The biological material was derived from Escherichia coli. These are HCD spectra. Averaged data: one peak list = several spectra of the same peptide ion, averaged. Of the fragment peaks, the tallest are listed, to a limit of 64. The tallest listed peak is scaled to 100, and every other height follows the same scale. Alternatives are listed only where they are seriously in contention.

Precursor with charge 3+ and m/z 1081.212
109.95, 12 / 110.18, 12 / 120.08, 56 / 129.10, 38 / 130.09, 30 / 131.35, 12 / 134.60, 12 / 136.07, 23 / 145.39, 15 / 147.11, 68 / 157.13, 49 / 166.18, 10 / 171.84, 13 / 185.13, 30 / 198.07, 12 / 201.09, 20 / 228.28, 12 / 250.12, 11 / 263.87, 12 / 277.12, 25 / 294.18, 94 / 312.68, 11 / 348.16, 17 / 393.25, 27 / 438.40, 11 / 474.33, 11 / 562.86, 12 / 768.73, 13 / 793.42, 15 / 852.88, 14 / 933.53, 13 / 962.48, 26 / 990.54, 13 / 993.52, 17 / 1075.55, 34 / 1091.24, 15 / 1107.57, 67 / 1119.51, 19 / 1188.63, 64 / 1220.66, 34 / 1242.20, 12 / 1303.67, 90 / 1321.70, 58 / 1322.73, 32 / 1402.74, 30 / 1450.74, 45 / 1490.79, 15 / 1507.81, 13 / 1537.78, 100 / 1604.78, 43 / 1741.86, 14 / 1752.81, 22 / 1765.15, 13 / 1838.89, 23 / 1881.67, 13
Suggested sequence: AIYSQRNELLDVSDVSETIN[+0.9840]SIREDVFK (confidence 99%)
Calculated monoisotopic mass: 3240.6150 Da
Matched intensity: 48%
Bond coverage: 12 of 27
Protein match: Protein translocase subunit SecA (secA, P10408)
Residues: 658-685
Order not shown by the fragments: A1-I2, Y3-E8, S13-D14, V15-N20, S21-I22, R23-D25
Peak annotations: 120.08 [immonium F]; 129.10 [y1-H2O+]; 130.09 [y1-NH3+]; 136.07 [immonium Y]; 147.11 [y1+]; 157.13 [a2+]; 185.13 [b2+]; 294.18 [y2+]; 393.25 [y3+]; 793.42 [y6+]; 962.48 [b8+]; 993.52 [y8+]; 1075.55 [b9+]; 1188.63 [b10+]; 1303.67 [b11+]; 1402.74 [b12+]; 1604.78 [b14+]